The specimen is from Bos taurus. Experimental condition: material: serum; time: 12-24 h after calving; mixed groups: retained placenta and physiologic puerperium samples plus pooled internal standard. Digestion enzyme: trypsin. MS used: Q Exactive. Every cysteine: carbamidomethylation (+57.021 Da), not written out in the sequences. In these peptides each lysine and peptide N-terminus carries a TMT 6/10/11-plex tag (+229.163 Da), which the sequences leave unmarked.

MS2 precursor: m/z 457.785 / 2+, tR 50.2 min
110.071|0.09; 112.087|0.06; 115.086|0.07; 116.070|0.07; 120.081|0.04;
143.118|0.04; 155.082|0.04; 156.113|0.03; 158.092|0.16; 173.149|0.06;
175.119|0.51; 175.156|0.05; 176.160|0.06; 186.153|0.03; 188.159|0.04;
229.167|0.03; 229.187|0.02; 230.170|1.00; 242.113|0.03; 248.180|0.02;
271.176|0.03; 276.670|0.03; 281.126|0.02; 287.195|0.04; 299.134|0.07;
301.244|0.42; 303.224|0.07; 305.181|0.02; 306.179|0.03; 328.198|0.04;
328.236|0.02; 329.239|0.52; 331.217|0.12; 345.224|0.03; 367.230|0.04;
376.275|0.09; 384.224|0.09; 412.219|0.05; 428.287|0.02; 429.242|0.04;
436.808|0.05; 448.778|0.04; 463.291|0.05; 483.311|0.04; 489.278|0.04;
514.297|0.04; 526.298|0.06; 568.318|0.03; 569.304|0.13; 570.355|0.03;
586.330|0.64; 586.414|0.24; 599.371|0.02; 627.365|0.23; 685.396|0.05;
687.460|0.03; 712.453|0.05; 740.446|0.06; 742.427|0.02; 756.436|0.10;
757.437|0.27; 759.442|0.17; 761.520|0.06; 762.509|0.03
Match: VPGSGLR
Reliability: 99%
Chemical formula: C37[13C]4H72N11[15N]O11
Explained intensity: 63%
Bond coverage: 6 of 6
Observed mass: 913.555 Da
Termini: one end was not made by the enzyme
Stretches of unproven order: none
Annotation: [(112.087, "R-NH3 immonium"), (155.082, "internal-PG"), (158.092, "y1-NH3"), (175.119, "y1"), (230.170, "intact tag"), (242.113, "internal-PGS"), (271.176, "y2-NH3"), (299.134, "internal-PGSG"), (301.244, "a1"), (328.198, "y3-NH3"), (329.239, "b1"), (345.224, "y3"), (412.219, "internal-PGSGL"), (448.778, "precursor-H2O^2+"), (483.311, "b3"), (489.278, "y5"), (568.318, "y6-H2O"), (569.304, "y6-NH3"), (586.330, "y6"), (599.371, "a5"), (627.365, "b5"), (712.453, "a6"), (740.446, "b6")]